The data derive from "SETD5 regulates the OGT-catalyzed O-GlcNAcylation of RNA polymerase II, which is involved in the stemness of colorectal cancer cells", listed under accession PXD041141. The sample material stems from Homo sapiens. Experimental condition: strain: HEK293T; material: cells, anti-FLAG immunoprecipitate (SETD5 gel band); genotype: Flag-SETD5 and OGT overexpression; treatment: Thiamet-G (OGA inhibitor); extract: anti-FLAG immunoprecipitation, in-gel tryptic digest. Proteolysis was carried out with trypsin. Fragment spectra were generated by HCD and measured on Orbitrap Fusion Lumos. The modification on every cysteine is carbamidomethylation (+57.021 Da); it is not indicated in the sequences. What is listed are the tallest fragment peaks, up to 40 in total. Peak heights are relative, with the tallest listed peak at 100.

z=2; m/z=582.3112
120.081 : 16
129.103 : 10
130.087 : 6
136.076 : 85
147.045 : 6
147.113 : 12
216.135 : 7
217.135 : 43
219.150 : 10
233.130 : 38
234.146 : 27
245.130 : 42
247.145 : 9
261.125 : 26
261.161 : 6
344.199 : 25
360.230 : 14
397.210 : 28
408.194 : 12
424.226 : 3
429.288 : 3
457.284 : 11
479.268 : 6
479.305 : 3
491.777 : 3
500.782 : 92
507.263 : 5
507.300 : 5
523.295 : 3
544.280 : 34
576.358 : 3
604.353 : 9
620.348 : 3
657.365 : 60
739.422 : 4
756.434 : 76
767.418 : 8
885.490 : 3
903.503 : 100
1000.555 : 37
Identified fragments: 147.11 = y1 +K; 234.15 = y2 +S; 397.21 = y3 +Y; 544.28 = y4 +F; 657.37 = y5 +L; 756.43 = y6 +V; 903.50 = y7 +F; 1000.56 = y8 +P; 500.78 = y8^2; 261.13 = b2 +YP; 408.19 = b3 +F; 507.26 = b4 +V; 620.35 = b5 +L; 767.42 = b6 +F; 129.10 = y1-H2O; 130.09 = y1-NH3; 216.14 = y2-H2O; 885.49 = y7-H2O; 491.78 = y8-H2O^2; 233.13 = a2; 479.27 = a4; 739.42 = a6; 217.14 = int. PF-CO; 219.15 = int. FV-CO; 245.13 = int. PF; 247.15 = int. FV; 261.16 = int. LF; 344.20 = int. PFV; 360.23 = int. FVL; 424.23 = int. LFY; 457.28 = int. PFVL; 507.30 = int. FVLF; 523.30 = int. VLFY; 604.35 = int. PFVLF; 120.08 = imm. F; 136.08 = imm. Y
Proposed peptides:
* YPFVLFYSK (confidence 99%)
Bonds covered: 8 of 8 | Measured neutral mass: 1162.608 Da | Stretches of unproven order: none